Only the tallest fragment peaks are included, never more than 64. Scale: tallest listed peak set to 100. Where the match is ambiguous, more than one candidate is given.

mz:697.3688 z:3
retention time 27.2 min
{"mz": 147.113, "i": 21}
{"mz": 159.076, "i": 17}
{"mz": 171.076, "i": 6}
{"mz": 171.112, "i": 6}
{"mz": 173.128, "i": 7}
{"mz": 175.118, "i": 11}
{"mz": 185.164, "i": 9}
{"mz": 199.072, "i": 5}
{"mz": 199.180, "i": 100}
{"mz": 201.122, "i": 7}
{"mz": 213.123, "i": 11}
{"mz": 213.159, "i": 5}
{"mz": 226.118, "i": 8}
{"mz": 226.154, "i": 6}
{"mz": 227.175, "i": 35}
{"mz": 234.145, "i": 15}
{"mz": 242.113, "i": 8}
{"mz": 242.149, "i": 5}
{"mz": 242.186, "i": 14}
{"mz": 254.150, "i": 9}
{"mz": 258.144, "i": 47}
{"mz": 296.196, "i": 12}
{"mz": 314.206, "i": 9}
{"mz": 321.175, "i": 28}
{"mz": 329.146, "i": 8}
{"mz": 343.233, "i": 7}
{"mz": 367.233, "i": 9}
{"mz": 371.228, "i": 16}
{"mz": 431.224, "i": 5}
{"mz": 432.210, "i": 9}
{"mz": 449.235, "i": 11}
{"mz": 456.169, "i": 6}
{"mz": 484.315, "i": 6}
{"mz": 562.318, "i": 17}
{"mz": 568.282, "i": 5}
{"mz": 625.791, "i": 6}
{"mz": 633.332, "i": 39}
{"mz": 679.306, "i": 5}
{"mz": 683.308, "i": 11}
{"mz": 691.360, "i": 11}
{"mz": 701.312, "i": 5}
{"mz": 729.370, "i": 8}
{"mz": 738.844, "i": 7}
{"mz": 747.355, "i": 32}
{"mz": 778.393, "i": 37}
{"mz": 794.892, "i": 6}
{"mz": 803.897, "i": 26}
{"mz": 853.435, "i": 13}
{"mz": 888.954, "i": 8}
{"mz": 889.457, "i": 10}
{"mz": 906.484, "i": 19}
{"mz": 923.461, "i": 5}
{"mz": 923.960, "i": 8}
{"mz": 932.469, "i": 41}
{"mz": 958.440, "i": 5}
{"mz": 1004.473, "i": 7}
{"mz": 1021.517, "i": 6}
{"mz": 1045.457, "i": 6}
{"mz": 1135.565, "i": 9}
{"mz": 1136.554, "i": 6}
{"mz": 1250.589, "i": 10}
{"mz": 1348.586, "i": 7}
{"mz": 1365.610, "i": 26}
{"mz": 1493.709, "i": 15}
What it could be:
1. LLSAVLKDDNDKSELQSSK [99%]
Theoretical neutral mass: 2089.0903 Da
Precursor mass error: -2.7 ppm
Intensity explained: 81%
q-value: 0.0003
Organism: Saccharomyces cerevisiae
Fragment ions: [(147.113, "y1"), (159.076, "int(SA)"), (171.112, "int(AV)"), (173.128, "int(LS-CO)"), (185.164, "int(VL-CO)"), (199.180, "a2"), (201.122, "int(LS)"), (213.159, "int(VL)"), (227.175, "b2"), (234.145, "y2"), (242.149, "int(LQ)"), (242.186, "int(LK)"), (258.144, "int(SAV)"), (296.196, "b3-H2O"), (314.206, "b3"), (321.175, "y3"), (367.233, "b4-H2O"), (371.228, "int(LSAV)"), (431.224, "y4-H2O"), (432.210, "y4-NH3"), (449.235, "y4"), (484.315, "b5"), (562.318, "y5"), (568.282, "y10^2"), (625.791, "y11^2"), (683.308, "y12^2"), (691.360, "y6"), (738.844, "y13-NH3^2"), (747.355, "y13^2"), (778.393, "y7"), (794.892, "y14-H2O^2"), (803.897, "y14^2"), (853.435, "y15^2"), (888.954, "y16^2"), (889.457, "y8-NH3"), (906.484, "y8"), (923.461, "y17-H2O^2"), (923.960, "y17-NH3^2"), (932.469, "y17^2"), (1021.517, "y9"), (1135.565, "y10"), (1250.589, "y11"), (1348.586, "y12-NH3"), (1365.610, "y12"), (1493.709, "y13")]

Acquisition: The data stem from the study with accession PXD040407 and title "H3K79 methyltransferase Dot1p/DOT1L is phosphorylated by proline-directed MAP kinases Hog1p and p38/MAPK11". The material is from Saccharomyces cerevisiae. Conditions of this sample: material: purified Dot1p protein (gel band). Peptides were generated by digestion with trypsin. Acquired on Q Exactive HF.